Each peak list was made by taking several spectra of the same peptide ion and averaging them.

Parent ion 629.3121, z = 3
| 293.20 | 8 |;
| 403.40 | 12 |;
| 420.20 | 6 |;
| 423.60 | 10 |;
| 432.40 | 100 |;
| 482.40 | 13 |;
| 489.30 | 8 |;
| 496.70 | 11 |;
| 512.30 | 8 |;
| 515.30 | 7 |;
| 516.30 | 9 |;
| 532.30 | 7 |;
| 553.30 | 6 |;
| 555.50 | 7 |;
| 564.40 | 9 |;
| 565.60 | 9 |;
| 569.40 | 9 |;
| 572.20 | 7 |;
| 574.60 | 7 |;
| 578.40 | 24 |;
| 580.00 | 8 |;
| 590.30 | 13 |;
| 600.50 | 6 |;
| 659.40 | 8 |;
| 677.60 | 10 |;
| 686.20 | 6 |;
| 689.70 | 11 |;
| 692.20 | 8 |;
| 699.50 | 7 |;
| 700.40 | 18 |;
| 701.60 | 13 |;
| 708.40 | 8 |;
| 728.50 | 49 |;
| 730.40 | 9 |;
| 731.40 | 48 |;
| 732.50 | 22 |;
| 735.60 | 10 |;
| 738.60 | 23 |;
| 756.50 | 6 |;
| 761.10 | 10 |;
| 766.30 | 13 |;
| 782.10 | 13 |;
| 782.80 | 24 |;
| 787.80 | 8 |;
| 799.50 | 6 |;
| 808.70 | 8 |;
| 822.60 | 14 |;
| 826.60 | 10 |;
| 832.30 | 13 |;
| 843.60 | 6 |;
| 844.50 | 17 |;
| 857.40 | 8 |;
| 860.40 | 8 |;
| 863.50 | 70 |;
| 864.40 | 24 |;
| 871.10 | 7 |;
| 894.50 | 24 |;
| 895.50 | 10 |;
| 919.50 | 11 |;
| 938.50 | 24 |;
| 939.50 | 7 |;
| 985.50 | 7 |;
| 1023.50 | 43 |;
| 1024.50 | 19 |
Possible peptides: {"IEFVEIYEPFSEGQAK": "99%"}
Theoretical neutral mass: 1884.9145 Da | Bond coverage: 7 of 15 | Taxon: Escherichia coli | Stretches of unproven order: I1-E2, F3-V4, E5-I6, F10-S11, E12-K16
Labelled peaks:
432.40 → y8²⁺
489.30 → b4
496.70 → y9²⁺
512.30 → b8²⁺
515.30 → y5-NH3
532.30 → y5
578.40 → y10²⁺
590.30 → a5
699.50 → y12²⁺
731.40 → b6
732.50 → b6+i
766.30 → y7
822.60 → y14²⁺
863.50 → y8
864.40 → y8+i
894.50 → b7
895.50 → b7+i
1023.50 → b8
1024.50 → b8+i

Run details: The sample was sourced from Escherichia coli. The fragmentation method was CID. Fragment tolerance: 0.5 m/z.